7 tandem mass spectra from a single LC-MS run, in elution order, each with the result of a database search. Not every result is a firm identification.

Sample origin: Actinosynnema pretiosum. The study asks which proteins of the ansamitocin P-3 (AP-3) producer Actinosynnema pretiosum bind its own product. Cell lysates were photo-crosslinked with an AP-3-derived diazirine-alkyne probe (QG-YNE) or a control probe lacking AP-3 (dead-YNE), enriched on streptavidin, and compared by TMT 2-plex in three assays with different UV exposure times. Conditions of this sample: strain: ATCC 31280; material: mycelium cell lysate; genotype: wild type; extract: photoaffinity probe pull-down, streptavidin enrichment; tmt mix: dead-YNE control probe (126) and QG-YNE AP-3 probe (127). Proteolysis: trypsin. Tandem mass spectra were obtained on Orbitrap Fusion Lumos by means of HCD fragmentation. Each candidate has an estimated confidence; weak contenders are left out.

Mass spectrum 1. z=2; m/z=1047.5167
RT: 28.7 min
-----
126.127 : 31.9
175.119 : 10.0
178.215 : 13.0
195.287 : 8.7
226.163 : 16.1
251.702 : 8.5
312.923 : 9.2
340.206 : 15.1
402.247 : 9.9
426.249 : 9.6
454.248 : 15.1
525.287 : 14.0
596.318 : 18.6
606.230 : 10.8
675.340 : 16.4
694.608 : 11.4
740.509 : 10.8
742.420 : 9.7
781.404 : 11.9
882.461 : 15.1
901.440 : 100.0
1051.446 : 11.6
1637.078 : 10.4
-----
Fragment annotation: 175.119 -> y1 +R, 402.247 -> y3 +LN, 675.340 -> y6 +SGE, 901.440 -> y8 +PE, 454.248 -> b4, 525.287 -> b5 +A, 596.318 -> b6 +A, 781.404 -> b8 +QG, 426.249 -> a4
Proposed peptide: PKNNAAQGTVPDPESGELNR
Probability: 90%
Theoretical neutral mass: 2093.0138 Da | Order not shown by the fragments: P1-N4, Q7-G8, T9-D12, P13-E14, S15-E17, L18-N19

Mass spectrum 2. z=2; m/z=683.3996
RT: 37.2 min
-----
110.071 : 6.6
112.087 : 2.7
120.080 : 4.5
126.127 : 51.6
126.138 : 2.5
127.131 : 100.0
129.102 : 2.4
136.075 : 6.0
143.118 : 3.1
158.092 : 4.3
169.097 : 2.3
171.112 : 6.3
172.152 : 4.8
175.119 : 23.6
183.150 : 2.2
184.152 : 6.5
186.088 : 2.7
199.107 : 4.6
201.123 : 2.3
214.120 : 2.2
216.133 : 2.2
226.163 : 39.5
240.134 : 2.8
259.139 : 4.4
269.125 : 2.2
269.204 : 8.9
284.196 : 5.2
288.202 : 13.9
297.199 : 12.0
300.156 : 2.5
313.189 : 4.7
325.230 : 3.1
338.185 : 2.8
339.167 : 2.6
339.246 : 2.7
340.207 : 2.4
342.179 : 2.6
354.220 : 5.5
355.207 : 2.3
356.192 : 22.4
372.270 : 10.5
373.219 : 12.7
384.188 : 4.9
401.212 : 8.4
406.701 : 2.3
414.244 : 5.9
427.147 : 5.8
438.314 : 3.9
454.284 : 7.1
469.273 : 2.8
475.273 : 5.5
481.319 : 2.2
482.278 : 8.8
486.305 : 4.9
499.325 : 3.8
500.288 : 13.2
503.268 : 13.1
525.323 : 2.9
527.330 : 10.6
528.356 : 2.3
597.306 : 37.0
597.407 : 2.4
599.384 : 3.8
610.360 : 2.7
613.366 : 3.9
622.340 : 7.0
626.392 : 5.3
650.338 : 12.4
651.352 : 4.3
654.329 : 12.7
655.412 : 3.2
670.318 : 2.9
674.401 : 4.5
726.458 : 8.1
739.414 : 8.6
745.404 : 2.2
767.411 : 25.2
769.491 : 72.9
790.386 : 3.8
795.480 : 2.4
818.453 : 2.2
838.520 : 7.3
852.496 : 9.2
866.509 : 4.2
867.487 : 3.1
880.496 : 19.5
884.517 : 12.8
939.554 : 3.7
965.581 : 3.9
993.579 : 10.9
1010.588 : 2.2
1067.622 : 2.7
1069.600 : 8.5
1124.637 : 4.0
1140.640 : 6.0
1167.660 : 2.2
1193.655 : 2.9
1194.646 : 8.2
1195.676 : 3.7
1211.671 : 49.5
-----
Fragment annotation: 175.119 -> y1 +R, 401.212 -> y3 +PE, 500.288 -> y4 +V, 613.366 -> y5 +L, 726.458 -> y6 +I, 939.554 -> y8 +NV, 1010.588 -> y9 +A, 1067.622 -> y10 +G, 1124.637 -> y11 +G, 1195.676 -> y12 +A, 171.112 -> b2 +GL, 356.192 -> b5 +AGG, 866.509 -> b10, 965.581 -> b11 +V, 158.092 -> y1-NH3, 384.188 -> y3-NH3, 482.278 -> y4-H2O, 993.579 -> y9-NH3, 338.185 -> b5-H2O, 622.340 -> b8-H2O, 143.118 -> a2, 674.401 -> p-H2O++, 112.087 -> immonium R-NH3
Proposed peptide: GLAGGANVILVPER
Probability: 99%
Theoretical neutral mass: 1364.7776 Da | Cleavage: one end was not made by the enzyme | Order not shown by the fragments: G1-L2, N7-V8, P12-E13

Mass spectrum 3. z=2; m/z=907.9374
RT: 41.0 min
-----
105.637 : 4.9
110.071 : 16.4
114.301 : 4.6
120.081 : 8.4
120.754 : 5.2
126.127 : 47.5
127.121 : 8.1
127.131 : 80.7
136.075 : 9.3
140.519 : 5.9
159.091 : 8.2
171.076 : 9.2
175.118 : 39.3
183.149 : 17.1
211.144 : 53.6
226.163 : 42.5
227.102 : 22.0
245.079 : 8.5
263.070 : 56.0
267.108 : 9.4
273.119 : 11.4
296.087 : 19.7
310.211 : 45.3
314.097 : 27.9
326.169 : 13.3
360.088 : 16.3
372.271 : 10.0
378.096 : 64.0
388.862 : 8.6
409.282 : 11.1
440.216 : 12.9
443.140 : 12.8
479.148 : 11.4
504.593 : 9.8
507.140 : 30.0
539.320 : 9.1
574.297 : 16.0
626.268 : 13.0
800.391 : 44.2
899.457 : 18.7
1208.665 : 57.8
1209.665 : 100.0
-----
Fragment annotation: 175.118 -> y1 +R, 574.297 -> y5, 800.391 -> y7 +PE, 899.457 -> y8 +V, 1208.665 -> y11 +PLV, 263.070 -> b2 +M(ox)D, 378.096 -> b3 +D, 507.140 -> b4 +E, 273.119 -> y2-NH3, 314.097 -> b3-CH4SO, 360.088 -> b3-H2O, 443.140 -> b4-CH4SO, 479.148 -> a4, 310.211 -> VPL internal, 326.169 -> EVP internal, 409.282 -> VPLV internal, 440.216 -> PEVN internal, 1209.665 -> y11 isotope
Proposed peptide: M(ox)DDEVPLVVPEVNADR with an M+1 precursor
Probability: 99%
Theoretical neutral mass: 1812.8564 Da | Order not shown by the fragments: M1-D2, P6-V8, P10-E11, V12-D15

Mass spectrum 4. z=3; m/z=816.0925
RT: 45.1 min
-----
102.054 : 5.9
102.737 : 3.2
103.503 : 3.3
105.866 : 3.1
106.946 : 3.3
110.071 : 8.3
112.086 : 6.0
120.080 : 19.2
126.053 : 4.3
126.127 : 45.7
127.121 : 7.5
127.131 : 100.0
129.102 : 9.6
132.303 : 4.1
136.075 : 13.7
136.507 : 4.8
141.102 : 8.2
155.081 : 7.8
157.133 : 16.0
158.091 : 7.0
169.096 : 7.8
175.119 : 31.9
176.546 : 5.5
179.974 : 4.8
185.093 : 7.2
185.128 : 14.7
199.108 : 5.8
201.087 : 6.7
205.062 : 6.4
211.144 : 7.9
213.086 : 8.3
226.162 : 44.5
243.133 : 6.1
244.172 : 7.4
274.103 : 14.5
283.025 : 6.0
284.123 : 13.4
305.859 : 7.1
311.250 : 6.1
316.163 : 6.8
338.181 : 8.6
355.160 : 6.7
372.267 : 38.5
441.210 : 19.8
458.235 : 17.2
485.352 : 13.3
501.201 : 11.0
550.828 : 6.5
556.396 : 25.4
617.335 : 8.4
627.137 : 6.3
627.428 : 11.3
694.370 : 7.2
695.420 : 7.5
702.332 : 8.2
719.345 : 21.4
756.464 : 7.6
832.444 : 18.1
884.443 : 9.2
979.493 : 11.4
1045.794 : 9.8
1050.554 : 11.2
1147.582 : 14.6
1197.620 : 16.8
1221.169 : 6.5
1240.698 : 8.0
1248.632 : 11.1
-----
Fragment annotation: 175.119 -> y1 +R, 458.235 -> y4 +PGE, 719.345 -> y6 +NF, 832.444 -> y7 +L, 979.493 -> y8 +F, 1050.554 -> y9 +A, 1147.582 -> y10 +P, 1248.632 -> y11 +T, 185.128 -> b2 +LA, 1197.620 -> b11, 158.091 -> y1-NH3, 441.210 -> y4-NH3, 702.332 -> y6-NH3, 157.133 -> a2, 284.123 -> PGE internal, 316.163 -> PAF internal, 102.054 -> immonium E, 112.086 -> immonium R-NH3, 120.080 -> immonium F
Proposed peptide: LAETAPTRLEDTPAFLNFPGER with an M+1 precursor
Probability: 90%
Theoretical neutral mass: 2444.2336 Da | Order not shown by the fragments: L1-A2, E3-D11, N17-F18, P19-E21

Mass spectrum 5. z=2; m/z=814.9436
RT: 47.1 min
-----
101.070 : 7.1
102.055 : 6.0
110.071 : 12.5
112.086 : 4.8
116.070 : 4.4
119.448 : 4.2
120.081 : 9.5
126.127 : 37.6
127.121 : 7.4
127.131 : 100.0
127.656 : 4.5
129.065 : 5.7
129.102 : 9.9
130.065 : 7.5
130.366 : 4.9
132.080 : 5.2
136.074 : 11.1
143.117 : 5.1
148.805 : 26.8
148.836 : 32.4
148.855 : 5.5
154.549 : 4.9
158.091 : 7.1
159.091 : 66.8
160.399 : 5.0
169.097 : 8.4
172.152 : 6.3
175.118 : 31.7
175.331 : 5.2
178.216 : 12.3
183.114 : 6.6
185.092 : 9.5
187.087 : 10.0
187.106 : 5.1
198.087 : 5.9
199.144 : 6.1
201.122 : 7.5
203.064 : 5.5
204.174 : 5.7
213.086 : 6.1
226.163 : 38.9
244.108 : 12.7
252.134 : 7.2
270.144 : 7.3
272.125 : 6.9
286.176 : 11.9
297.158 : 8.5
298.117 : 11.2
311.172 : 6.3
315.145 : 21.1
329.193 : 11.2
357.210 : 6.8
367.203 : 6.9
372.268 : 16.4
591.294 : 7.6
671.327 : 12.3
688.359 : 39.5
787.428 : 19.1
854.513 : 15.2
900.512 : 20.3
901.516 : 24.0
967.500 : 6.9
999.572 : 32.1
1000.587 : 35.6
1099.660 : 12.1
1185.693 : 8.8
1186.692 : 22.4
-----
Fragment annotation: 175.118 -> y1 +R, 688.359 -> y6, 787.428 -> y7 +V, 900.512 -> y8 +L, 999.572 -> y9 +V, 129.065 -> b2 +AG, 315.145 -> b3 +W, 158.091 -> y1-NH3, 671.327 -> y6-NH3, 101.070 -> a2, 272.125 -> PSS internal, 286.176 -> SVV internal, 102.055 -> immonium E, 112.086 -> immonium R-NH3, 159.091 -> immonium W, 901.516 -> y8 isotope
Proposed peptide: AGWQSVVLVPSSLER with an M+1 precursor
Probability: 99%
Theoretical neutral mass: 1626.8730 Da | Order not shown by the fragments: A1-G2, Q4-V6, P10-E14

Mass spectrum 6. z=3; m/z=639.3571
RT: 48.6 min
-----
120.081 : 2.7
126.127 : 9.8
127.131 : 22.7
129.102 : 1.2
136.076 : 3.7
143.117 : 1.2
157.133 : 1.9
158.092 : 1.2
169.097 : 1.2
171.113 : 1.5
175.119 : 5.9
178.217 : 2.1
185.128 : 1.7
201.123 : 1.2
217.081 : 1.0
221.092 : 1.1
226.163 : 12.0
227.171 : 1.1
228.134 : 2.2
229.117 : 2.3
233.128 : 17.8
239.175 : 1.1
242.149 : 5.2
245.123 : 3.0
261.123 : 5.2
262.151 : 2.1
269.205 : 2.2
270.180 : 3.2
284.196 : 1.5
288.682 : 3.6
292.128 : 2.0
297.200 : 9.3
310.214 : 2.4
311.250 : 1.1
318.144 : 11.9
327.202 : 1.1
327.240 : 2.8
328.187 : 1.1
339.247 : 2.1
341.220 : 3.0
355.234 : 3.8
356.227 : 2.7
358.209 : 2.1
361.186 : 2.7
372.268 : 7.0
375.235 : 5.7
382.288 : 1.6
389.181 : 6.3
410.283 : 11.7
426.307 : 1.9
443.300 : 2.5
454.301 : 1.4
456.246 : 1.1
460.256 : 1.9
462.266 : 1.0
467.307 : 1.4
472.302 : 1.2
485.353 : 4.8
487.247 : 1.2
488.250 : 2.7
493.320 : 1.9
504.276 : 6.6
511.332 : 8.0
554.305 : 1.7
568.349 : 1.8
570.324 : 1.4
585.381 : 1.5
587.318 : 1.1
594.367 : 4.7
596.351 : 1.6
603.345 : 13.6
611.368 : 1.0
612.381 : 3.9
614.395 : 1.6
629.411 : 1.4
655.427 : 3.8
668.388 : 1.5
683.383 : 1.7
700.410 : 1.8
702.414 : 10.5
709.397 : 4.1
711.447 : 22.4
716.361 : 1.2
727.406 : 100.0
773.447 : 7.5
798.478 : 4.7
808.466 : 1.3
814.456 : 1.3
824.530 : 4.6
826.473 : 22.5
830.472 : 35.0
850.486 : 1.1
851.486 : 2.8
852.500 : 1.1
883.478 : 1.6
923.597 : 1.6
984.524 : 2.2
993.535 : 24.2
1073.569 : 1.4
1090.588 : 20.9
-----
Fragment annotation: nothing assigned
Proposed peptide: unknown

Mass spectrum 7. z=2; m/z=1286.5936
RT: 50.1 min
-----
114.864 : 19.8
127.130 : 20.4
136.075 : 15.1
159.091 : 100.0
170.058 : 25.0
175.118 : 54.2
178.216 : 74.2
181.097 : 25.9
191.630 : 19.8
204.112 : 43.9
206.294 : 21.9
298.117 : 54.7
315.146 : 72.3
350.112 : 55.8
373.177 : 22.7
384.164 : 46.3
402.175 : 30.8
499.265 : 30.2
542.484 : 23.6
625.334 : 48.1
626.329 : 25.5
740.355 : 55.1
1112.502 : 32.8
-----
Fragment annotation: 175.118 -> y1 +R, 625.334 -> y5, 740.355 -> y6 +D, 1112.502 -> y9 +WAD, 315.146 -> b2 +WQ, 402.175 -> b3 +S, 298.117 -> b2-NH3, 384.164 -> b3-H2O, 136.075 -> immonium Y, 159.091 -> immonium W
Proposed peptide: WQSLPTPTGNTFEWADDSTYVR with an M+1 precursor
Probability: 90%
Theoretical neutral mass: 2570.1714 Da | Order not shown by the fragments: W1-Q2, L4-E13, W14-D16, S18-V21